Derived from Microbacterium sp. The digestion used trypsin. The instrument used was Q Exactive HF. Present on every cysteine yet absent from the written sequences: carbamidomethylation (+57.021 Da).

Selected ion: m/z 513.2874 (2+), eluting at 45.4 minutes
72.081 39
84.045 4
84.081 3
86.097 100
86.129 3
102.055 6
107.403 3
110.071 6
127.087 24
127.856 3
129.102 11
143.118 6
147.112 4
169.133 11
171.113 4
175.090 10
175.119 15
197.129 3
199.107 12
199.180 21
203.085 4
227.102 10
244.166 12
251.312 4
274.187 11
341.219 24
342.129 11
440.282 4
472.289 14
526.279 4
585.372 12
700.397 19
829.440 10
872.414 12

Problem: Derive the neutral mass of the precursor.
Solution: Subtract 1.00728 from the m/z and multiply the result by 2: 1024.560 Da.

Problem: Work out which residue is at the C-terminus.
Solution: R (arginine).

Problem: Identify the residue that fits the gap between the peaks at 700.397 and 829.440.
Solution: The gap is 129.043, which matches glutamate (E), residue mass 129.043.

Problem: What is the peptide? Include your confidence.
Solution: VPEDLPSLR (very strong, 99%)

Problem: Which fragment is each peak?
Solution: 72.081 imm V, 84.045 imm E-H2O, 86.097 imm L/I, 102.055 imm E, 169.133 a2, 175.119 y1, 197.129 b2, 199.107 internal PE-CO, 227.102 internal PE, 342.129 internal PED, 472.289 y4, 585.372 y5, 700.397 y6, 829.440 y7

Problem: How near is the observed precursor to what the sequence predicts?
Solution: Calculation gives m/z 513.2849, hence an error of +4.8 ppm.

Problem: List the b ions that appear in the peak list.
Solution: b2.

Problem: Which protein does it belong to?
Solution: Zinc-binding alcohol dehydrogenase (MLI01_15610, A0A4Y4B4W2, Microbacterium maritypicum), residues 31 to 39 (other genes whose proteins hold it: 1).

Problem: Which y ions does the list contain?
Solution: y1, y4, y5, y6 and y7.